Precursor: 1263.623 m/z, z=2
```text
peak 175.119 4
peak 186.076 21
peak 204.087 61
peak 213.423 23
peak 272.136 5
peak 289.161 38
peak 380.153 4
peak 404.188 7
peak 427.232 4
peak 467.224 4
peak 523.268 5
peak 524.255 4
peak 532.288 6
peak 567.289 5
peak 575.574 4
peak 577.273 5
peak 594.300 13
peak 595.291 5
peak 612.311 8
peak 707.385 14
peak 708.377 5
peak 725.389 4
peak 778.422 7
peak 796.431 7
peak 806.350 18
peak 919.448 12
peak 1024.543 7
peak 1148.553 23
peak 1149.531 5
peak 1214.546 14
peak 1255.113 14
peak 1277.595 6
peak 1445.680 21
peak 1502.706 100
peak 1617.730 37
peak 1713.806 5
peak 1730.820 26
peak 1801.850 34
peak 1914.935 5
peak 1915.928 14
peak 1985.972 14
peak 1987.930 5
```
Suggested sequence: GAGQGGLALAIDGPAETQINC[Carbamidomethyl]KDNR
Confidence: 0.99
Theoretical neutral mass: 2525.2292 Da
Protein's organism: Dreissena polymorpha
Neutral mass: 2525.231 Da
Order not fixed by the main ion series: G1-L7, P14-A15, T17-Q18, N20-C21
Matched peaks:
ion	m/z
y1	175.119
y2	289.161
y3	404.188
y4	532.288
y6	806.350
y7	919.448
y9	1148.553
y10	1277.595
y12	1445.680
y13	1502.706
y14	1617.730
y15	1730.820
y16	1801.850
y17	1914.935
y18	1985.972
b8	612.311
b9	725.389
b10	796.431
b12	1024.543
y2-NH3	272.136
y15-NH3	1713.806
b7-H2O	523.268
b7-NH3	524.255
b8-H2O	594.300
b8-NH3	595.291
b9-H2O	707.385
b9-NH3	708.377
b10-H2O	778.422
precursor-NH3 2+	1255.113

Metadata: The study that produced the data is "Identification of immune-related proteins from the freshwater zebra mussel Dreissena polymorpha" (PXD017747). The sample was obtained from Dreissena polymorpha. Proteins were cut into peptides with trypsin. Spectra were acquired on Q Exactive HF.